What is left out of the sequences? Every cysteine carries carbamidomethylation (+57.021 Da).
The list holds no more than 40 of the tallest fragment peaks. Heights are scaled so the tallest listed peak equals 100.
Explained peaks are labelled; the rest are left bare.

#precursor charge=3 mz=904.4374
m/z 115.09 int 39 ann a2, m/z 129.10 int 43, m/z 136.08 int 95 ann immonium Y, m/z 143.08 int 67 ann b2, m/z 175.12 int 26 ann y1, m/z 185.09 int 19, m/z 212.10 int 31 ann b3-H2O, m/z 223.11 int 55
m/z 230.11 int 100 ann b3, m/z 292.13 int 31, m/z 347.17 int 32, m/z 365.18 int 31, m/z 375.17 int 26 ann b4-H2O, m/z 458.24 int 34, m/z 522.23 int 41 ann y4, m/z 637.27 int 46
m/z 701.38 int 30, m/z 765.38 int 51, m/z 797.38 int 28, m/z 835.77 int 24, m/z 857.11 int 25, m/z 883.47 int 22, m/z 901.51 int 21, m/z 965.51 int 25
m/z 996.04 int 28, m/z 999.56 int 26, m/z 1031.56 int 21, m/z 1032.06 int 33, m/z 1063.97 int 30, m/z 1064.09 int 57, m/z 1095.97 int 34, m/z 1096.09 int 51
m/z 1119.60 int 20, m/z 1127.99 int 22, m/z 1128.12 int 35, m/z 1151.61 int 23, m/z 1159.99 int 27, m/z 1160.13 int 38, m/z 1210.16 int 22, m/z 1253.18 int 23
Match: AASYQEALARLEEEGQSLKDEM(ox)AR
Estimated probability: 0.60
Measured neutral mass: 2710.290 Da

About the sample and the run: Source species: Homo sapiens. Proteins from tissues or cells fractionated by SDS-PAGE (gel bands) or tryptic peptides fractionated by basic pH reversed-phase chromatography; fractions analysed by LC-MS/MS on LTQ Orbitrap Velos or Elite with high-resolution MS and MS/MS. Sample conditions: clinical group: histologically normal; time: adult; material: frontal cortex; extract: basic reversed-phase peptide fractionation; method: basic reversed-phase fractionation, LTQ Orbitrap Elite; fraction: 19. Peptide fragmentation: HCD.